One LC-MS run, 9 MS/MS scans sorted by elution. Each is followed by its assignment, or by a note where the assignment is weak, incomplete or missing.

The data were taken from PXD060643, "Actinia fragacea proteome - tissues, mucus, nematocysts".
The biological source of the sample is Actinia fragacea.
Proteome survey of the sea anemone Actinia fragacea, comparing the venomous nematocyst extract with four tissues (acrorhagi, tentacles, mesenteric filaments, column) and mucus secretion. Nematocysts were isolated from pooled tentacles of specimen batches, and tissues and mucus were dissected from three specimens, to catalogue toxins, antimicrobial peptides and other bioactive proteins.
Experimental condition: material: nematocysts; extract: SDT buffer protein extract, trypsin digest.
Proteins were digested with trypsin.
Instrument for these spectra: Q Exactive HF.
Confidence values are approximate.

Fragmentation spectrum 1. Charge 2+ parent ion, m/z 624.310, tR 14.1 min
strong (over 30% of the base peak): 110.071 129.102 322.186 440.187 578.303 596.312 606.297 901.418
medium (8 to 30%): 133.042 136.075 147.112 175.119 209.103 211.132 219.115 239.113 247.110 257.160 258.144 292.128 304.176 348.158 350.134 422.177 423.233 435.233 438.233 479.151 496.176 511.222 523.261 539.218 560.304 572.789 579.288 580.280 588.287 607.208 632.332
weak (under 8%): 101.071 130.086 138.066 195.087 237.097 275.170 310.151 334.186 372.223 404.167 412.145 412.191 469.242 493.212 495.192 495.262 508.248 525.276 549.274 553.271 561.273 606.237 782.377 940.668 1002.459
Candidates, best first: no reliable match

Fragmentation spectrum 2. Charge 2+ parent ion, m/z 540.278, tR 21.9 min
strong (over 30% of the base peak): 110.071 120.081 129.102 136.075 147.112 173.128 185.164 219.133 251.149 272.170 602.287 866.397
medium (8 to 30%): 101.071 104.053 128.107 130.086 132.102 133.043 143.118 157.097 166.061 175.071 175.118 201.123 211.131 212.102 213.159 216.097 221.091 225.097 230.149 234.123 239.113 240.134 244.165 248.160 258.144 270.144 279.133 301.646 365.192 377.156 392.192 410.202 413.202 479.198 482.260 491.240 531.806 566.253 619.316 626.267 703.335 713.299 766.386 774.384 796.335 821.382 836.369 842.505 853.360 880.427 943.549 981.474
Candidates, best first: unidentified

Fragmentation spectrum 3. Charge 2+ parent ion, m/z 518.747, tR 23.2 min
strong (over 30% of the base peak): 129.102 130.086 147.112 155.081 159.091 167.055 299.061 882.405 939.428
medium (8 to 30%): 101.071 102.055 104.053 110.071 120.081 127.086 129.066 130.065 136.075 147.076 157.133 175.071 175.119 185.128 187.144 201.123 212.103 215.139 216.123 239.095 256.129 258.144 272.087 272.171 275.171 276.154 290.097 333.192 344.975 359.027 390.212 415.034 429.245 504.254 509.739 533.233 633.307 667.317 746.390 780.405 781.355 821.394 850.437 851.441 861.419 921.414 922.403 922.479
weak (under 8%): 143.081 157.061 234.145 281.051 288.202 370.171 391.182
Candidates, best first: unidentified

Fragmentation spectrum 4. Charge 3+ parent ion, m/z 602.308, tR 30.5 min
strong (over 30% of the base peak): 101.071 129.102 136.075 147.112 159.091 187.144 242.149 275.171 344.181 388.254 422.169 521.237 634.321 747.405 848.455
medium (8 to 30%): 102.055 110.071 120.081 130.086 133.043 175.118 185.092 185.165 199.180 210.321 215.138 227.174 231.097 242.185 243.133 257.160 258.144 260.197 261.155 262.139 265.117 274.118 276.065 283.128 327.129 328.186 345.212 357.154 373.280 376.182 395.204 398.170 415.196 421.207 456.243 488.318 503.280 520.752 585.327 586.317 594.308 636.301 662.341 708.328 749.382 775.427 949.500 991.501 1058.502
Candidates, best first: no confident match

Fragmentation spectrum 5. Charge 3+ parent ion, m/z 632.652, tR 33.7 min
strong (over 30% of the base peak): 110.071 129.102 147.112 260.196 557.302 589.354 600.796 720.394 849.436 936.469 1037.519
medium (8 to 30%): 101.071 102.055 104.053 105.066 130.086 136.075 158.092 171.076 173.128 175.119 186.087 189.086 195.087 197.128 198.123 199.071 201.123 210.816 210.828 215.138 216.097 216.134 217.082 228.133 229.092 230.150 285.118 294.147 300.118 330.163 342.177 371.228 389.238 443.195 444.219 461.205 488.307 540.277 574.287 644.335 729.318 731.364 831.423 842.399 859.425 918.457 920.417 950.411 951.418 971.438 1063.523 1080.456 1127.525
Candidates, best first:
* TLNEVVDFEEDMKKAK	75%
* none of these	25%
Ions assigned: immonium E = 102.06; immonium M = 104.05; y1-H2O = 129.10; y1-NH3 = 130.09; y1 = 147.11; b2-H2O = 197.13; y2-NH3 = 201.12; b2 = 215.14; b5-NH3 = 540.28; b5 = 557.30; y6 = 720.39; y7-H2O = 831.42; y7 = 849.44; b8 = 918.46

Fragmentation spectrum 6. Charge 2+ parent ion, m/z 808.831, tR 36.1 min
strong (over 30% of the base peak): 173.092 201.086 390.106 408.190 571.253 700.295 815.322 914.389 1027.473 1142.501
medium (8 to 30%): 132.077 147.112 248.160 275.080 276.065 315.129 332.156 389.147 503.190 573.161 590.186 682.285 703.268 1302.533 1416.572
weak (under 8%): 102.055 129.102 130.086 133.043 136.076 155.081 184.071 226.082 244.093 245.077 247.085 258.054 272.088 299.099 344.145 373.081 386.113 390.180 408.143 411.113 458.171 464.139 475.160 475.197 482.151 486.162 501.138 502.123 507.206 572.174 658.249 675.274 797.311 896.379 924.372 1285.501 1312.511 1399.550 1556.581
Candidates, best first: unknown

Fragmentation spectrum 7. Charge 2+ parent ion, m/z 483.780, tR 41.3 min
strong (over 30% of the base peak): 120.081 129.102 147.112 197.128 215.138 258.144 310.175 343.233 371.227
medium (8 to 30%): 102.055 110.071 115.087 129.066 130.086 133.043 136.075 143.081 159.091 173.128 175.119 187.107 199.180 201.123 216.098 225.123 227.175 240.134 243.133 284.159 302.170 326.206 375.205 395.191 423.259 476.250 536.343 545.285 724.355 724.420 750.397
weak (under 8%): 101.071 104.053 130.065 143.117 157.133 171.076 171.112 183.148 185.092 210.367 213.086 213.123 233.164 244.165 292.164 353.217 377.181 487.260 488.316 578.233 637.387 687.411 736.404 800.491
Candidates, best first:
* EISTLIYK	98%
Modifications: none
Share of listed intensity explained: 31%
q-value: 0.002
From protein: Ankyrin repeat and SAM domain-containing protein 1A-like (LOC116286376, A0A6P8H7P4)
Ions assigned: a1 = 102.06; y1-H2O = 129.10; y1-NH3 = 130.09; immonium Y = 136.08; y1 = 147.11; a2 = 215.14; b2-H2O = 225.12; b2 = 243.13; y2-H2O = 292.16; a3 = 302.17; y2 = 310.18; y3 = 423.26; y4 = 536.34; y5 = 637.39; y6 = 724.42

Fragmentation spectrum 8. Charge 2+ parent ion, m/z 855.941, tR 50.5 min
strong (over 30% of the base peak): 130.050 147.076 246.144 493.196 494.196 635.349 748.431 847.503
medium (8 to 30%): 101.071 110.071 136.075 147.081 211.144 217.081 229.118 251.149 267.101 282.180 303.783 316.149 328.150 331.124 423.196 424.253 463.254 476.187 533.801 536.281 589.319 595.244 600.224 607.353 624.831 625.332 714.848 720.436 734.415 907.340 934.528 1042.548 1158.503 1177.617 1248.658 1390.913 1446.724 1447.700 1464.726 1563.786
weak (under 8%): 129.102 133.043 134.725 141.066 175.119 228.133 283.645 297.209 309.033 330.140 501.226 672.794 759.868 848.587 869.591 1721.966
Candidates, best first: no confident match

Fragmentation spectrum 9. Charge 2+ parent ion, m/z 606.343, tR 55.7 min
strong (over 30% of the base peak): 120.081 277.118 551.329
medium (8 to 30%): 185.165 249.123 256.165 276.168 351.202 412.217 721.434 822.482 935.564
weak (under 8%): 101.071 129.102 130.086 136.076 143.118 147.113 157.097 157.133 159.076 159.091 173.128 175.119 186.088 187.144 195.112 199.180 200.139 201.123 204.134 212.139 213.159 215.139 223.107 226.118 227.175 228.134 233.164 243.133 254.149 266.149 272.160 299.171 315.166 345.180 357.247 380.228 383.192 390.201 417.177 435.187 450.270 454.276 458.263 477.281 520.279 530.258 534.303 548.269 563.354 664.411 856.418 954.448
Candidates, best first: unidentified